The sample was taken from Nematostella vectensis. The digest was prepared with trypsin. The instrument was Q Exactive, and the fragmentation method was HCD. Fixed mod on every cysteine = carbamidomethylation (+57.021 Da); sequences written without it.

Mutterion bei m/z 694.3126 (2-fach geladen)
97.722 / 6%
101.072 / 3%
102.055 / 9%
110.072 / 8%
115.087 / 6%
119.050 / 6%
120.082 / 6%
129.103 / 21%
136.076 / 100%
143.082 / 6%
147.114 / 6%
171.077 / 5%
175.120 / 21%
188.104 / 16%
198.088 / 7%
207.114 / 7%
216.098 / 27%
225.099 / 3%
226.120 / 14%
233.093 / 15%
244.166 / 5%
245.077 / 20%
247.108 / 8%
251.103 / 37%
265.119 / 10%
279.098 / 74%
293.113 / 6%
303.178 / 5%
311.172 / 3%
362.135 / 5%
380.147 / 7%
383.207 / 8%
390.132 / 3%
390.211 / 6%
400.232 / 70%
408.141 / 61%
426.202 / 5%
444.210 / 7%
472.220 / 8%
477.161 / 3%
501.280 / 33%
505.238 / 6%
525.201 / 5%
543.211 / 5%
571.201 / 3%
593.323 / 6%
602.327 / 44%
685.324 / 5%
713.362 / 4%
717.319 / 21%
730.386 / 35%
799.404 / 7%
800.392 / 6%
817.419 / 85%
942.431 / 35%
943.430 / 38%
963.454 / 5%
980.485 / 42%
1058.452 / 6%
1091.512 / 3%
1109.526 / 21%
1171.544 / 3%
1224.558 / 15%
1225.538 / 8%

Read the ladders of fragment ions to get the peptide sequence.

A neutral mass of 1386.611 Da follows from the precursor at m/z 694.3126 with charge 2+.

Reading from the C-terminal end, the y series starts at water plus a proton (19.018):
y1 175.120: +156.102 = R
y2 303.178: +128.058 = Q
y3 400.232: +97.054 = P
y4 501.280: +101.048 = T
y5 602.327: +101.047 = T
y6 730.386: +128.059 = Q
y7 817.419: +87.033 = S
y8 980.485: +163.066 = Y
y9 1109.526: +129.041 = E
y10 1224.558: +115.032 = D
Mass difference, last y ion to MH+: 163.06 = Y

For the b series, read from the N-terminus and start from a proton (1.007):
b2 279.098: +278.091 = possibly D + Y, or F + M, or M + M(+15.99)
b3 408.141: +129.043 = E
b4 571.201: +163.060 = Y

YDEYSQTTPQR, calculated mass 1386.605 Da, is the peptide that was matched.

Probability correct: 99%
Peak assignments:
| m/z | ion |
|---|---|
| 101.072 | imm. Q |
| 102.055 | imm. E |
| 136.076 | imm. Y |
| 175.120 | y1 |
| 188.104 | int SQ-CO |
| 198.088 | int SQ-H2O |
| 216.098 | int SQ |
| 226.120 | int PQ |
| 245.077 | int DE |
| 251.103 | a2 |
| 265.119 | int EY-CO |
| 279.098 | b2 |
| 293.113 | int EY |
| 303.178 | y2 |
| 380.147 | a3 |
| 383.207 | y3-NH3 |
| 390.132 | b3-H2O |
| 400.232 | y3 |
| 408.141 | b3 |
| 501.280 | y4 |
| 543.211 | a4 |
| 571.201 | b4 |
| 602.327 | y5 |
| 713.362 | y6-NH3 |
| 730.386 | y6 |
| 799.404 | y7-H2O |
| 800.392 | y7-NH3 |
| 817.419 | y7 |
| 963.454 | y8-NH3 |
| 980.485 | y8 |
| 1091.512 | y9-H2O |
| 1109.526 | y9 |
| 1224.558 | y10 |